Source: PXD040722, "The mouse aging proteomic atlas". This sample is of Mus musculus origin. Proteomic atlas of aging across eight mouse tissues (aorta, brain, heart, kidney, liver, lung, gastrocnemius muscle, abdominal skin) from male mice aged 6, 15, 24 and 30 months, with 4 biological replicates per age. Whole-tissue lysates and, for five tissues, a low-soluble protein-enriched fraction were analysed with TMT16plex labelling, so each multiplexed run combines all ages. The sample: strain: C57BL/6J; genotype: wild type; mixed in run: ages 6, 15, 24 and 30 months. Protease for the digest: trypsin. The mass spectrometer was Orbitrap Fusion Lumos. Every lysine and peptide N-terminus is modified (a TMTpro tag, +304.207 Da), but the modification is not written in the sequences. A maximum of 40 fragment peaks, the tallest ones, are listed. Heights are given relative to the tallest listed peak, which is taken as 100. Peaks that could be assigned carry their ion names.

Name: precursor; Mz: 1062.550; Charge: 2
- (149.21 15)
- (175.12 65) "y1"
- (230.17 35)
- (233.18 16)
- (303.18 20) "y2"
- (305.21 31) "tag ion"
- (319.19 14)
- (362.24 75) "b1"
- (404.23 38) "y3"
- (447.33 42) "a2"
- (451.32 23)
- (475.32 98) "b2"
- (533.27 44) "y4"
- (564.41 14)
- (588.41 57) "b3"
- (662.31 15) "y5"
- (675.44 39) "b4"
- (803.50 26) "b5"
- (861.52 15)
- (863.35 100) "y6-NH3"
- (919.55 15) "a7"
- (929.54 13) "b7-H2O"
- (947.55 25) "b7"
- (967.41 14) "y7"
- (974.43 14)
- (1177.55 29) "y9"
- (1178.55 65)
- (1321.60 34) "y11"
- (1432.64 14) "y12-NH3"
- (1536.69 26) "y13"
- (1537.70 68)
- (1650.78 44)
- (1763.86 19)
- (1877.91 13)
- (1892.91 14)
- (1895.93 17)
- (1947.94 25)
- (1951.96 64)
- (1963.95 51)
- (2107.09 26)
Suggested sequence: GLLSQGSPLSW(+31.99)EETQR
Certainty: 0.90
Modified residues: dioxidation on W11; Chemical formula: C85[13C]7H147N23[15N]2O32; Theoretical neutral mass: 2123.0820 Da; Share of listed intensity explained: 60%; Cleavages seen: 12 of 15; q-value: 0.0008